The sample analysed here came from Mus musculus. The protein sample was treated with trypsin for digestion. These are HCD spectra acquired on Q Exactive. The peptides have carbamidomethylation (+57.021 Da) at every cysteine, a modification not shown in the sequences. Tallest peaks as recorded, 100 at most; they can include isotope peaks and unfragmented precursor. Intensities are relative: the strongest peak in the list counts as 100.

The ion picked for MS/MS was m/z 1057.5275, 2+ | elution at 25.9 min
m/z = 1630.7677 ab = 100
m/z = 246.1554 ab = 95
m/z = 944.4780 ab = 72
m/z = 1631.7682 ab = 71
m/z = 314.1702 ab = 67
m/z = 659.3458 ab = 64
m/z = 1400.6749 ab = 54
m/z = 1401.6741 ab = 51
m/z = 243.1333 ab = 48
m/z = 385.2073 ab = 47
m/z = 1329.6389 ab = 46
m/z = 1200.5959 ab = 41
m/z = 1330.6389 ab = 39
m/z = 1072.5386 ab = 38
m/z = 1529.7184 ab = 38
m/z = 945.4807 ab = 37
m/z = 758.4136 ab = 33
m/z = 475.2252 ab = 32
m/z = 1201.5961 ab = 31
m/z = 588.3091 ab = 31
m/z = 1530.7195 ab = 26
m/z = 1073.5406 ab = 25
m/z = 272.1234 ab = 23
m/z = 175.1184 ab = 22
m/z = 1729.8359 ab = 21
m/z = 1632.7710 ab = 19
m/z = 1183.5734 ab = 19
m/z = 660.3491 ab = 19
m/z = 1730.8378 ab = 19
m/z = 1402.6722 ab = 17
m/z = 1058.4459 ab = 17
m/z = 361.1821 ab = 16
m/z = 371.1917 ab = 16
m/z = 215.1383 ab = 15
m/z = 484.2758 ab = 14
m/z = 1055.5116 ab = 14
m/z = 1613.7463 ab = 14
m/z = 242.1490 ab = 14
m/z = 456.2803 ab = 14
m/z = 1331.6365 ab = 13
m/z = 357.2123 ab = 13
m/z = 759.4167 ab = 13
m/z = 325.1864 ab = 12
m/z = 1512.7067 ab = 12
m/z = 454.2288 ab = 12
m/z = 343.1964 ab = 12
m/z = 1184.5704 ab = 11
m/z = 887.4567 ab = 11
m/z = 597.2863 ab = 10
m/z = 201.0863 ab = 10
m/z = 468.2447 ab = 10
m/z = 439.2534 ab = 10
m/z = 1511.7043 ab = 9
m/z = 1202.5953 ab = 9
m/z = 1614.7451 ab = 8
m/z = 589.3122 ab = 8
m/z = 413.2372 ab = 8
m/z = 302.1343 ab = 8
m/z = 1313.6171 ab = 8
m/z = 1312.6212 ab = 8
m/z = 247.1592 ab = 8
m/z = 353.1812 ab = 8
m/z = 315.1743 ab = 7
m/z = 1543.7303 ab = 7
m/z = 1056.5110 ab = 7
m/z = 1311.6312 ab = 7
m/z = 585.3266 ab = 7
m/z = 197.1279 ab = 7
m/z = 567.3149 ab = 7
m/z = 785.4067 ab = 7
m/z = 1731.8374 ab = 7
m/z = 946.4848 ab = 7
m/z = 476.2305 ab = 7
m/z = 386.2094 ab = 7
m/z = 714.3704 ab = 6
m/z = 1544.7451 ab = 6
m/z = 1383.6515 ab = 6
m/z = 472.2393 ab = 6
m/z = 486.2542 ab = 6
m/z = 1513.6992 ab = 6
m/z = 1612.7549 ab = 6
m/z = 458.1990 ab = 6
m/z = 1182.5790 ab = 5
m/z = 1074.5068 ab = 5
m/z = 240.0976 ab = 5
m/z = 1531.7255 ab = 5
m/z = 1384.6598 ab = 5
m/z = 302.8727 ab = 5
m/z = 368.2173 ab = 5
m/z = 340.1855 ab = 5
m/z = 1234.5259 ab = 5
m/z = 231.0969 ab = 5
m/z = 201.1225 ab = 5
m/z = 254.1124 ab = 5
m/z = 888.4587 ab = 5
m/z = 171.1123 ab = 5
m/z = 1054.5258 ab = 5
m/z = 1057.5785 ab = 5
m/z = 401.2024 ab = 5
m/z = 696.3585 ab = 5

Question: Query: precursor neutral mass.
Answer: First m/z − 1.00728, then × 2: 2113.040 Da.

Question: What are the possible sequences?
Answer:
* LEAAVTQ[Deamidated]AEQQGEVALNDAR [0.90]

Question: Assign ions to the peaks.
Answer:
y1+: 175.1184
y2+: 246.1554
y3+: 361.1821
y4+: 475.2252
y5+: 588.3091
y6+: 659.3458
y7+: 758.4136
y8+: 887.4567
y9+: 944.4780
y10+: 1072.5386
y11+: 1200.5959
y12+: 1329.6389
y13+: 1400.6749
y14+: 1529.7184
y15+: 1630.7677
y16+: 1729.8359
b2+: 243.1333
b3+: 314.1702
b4+: 385.2073
b5+: 484.2758
b6+: 585.3266
b7+: 714.3704
b8+: 785.4067
y4-NH3+: 458.1990
y10-H2O+: 1054.5258
y10-NH3+: 1055.5116
y11-H2O+: 1182.5790
y11-NH3+: 1183.5734
y12-H2O+: 1311.6312
y12-NH3+: 1312.6212
y13-NH3+: 1383.6515
y14-H2O+: 1511.7043
y15-H2O+: 1612.7549
y15-NH3+: 1613.7463
b6-H2O+: 567.3149
b7-H2O+: 696.3585
a2+: 215.1383
a4+: 357.2123
a5+: 456.2803
AV internal: 171.1123
EA internal: 201.0863
VT internal: 201.1225
TQ[Deamidated] internal: 231.0969
AAV internal: 242.1490
EAA-H2O internal: 254.1124
EAA internal: 272.1234
TQ[Deamidated]A internal: 302.1343
AAVT internal: 343.1964
EAAV internal: 371.1917
AVTQ[Deamidated] internal: 401.2024
EVAL internal: 413.2372
y2+ isotope: 247.1592
b3+ isotope: 315.1743
b4+ isotope: 386.2094
y4+ isotope: 476.2305
y5+ isotope: 589.3122
y6+ isotope: 660.3491
y7+ isotope: 759.4167
y8+ isotope: 888.4587
y9+ isotope: 945.4807
y9+ 2nd isotope: 946.4848
y10-NH3+ isotope: 1056.5110
y10+ isotope: 1073.5406
y11-NH3+ isotope: 1184.5704
y11+ isotope: 1201.5961
y11+ 2nd isotope: 1202.5953
y12-NH3+ isotope: 1313.6171
y12+ isotope: 1330.6389
y12+ 2nd isotope: 1331.6365
y13-NH3+ isotope: 1384.6598
y13+ isotope: 1401.6741
y13+ 2nd isotope: 1402.6722
y14-H2O+ isotope: 1512.7067
y14-H2O+ 2nd isotope: 1513.6992
y14+ isotope: 1530.7195
y14+ 2nd isotope: 1531.7255
y15-NH3+ isotope: 1614.7451
y15+ isotope: 1631.7682
y15+ 2nd isotope: 1632.7710
y16+ isotope: 1730.8378
y16+ 2nd isotope: 1731.8374

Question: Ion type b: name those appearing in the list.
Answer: b2, b3, b4, b5, b6, b7 and b8.

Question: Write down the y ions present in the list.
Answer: y1, y2, y3, y4, y5, y6, y7, y8, y9, y10, y11, y12, y13, y14, y15 and y16.

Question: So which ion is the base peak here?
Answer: m/z 1630.7677 is due to y15+, that is, the last 15 residues (TQAEQQGEVALNDAR), charge 1+.